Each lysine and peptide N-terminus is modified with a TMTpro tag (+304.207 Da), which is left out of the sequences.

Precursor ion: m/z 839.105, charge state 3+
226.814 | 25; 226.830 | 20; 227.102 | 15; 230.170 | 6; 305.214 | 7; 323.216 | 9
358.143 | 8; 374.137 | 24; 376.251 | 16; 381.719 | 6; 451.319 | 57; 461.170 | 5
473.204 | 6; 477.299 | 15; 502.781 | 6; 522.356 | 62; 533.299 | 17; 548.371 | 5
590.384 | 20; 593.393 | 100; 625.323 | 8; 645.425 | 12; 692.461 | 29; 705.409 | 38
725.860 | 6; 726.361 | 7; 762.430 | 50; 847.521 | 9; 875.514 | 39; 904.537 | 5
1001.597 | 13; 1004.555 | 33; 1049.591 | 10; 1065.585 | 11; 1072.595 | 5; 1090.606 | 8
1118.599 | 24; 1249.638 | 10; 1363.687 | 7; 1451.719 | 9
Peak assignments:
mz,ion
227.102,int(PE)
305.214,cleaved tag
374.137,int(PEM(+15.99))
376.251,b1
451.319,y1
461.170,int(SPEM(+15.99))
473.204,int(PEM(+15.99)V)
477.299,b2
522.356,y2
533.299,y7^2
590.384,b3
593.393,y3
625.323,y9-NH3^2
692.461,y4
705.409,b4
762.430,b5
847.521,a6
875.514,b6
904.537,y6-CH4SO
1001.597,y7-CH4SO
1004.555,b7
1065.585,y7
1090.606,a8
1118.599,b8
1249.638,b9
1363.687,b10
Interpretation: ATIDGLENMNSPEM(+15.99)VAAK
ID confidence: very high
Backbone bonds with an ion: 15 of 17
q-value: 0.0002

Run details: Proteins were proteolysed with trypsin. Acquisition instrument: Orbitrap Fusion Lumos.